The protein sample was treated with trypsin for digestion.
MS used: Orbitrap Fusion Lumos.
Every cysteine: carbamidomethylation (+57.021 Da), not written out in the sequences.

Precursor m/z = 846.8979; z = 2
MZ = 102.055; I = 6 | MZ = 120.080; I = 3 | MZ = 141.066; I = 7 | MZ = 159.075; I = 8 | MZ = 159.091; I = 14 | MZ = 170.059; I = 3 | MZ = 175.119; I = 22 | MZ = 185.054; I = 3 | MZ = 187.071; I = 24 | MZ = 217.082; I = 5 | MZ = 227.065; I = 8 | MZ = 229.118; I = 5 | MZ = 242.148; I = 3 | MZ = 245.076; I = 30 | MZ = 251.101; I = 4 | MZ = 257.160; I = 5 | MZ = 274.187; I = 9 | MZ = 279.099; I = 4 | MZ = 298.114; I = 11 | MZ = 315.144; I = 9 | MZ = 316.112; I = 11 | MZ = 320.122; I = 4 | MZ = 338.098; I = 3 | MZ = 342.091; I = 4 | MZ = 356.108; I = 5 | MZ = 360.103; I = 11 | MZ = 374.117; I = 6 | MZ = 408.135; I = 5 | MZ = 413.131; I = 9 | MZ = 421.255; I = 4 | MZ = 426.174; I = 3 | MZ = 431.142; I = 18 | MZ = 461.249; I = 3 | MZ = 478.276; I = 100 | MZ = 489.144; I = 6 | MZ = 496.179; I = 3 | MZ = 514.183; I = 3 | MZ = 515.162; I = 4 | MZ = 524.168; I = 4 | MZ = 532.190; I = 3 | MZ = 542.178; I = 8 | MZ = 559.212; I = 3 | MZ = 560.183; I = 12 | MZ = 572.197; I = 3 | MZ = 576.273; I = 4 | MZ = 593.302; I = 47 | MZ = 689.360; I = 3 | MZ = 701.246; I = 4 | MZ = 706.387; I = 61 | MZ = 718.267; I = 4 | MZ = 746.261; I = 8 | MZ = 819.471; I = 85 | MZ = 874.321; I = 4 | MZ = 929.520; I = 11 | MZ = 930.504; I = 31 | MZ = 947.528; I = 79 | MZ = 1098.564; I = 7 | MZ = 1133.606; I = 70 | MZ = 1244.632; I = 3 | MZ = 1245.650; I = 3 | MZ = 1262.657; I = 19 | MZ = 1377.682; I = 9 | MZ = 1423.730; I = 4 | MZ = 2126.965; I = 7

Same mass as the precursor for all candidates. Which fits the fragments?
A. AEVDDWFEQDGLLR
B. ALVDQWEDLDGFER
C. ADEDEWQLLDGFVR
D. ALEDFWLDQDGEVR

Candidate C. For the b and y ions, the match counts are 1 for A, 1 for B, 17 for C and 3 for D.

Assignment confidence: secure
Annotated peaks: 175.12 (y1), 274.19 (y2), 421.26 (y3), 478.28 (y4), 593.30 (y5), 706.39 (y6), 819.47 (y7), 947.53 (y8), 1133.61 (y9), 1262.66 (y10), 1377.68 (y11), 187.07 (b2), 316.11 (b3), 431.14 (b4), 560.18 (b5), 746.26 (b6), 874.32 (b7), 257.16 (y2-NH3), 461.25 (y4-NH3), 576.27 (y5-NH3), 689.36 (y6-NH3), 929.52 (y8-H2O), 930.50 (y8-NH3), 1244.63 (y10-H2O), 413.13 (b4-H2O), 159.08 (a2), 532.19 (a5), 718.27 (a6), 217.08 (DE-CO internal), 227.07 (DE-H2O internal), 229.12 (LD internal), 242.15 (QL internal), 245.08 (DE internal), 315.14 (WQ internal), 320.12 (DGF internal), 342.09 (DED-H2O internal), 356.11 (EDE-H2O internal), 360.10 (DED internal), 374.12 (EDE internal), 489.14 (DEDE internal), 559.21 (DEWQ internal), 102.06 (imm(E)), 120.08 (imm(F)), 159.09 (imm(W))